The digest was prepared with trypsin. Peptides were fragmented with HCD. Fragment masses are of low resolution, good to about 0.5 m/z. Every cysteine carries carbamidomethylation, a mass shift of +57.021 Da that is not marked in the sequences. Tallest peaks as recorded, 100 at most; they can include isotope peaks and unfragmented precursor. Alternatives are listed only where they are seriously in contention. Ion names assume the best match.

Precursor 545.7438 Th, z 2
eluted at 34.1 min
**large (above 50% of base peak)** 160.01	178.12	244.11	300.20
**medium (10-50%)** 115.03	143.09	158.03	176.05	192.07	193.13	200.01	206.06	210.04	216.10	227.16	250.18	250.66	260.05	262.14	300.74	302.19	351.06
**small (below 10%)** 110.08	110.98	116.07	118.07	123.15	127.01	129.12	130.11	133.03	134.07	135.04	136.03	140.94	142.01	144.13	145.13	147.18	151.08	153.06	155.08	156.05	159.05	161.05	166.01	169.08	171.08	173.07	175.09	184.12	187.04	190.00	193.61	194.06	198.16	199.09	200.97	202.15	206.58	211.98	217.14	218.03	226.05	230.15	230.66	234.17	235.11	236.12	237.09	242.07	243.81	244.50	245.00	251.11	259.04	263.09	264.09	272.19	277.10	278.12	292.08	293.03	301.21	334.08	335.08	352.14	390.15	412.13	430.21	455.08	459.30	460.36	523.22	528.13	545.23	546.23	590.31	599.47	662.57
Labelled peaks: 227.16 y2 +HA, 390.15 y3 +Y, 590.31 y5 +AE, 187.04 b2 +EG, 244.11 b3 +G, 169.08 b2-H2O, 226.05 b3-H2O, 216.10 a3, 110.08 immonium H, 136.03 immonium Y
Likeliest peptide: EGGGSLAEYHA
Estimated confidence: 40%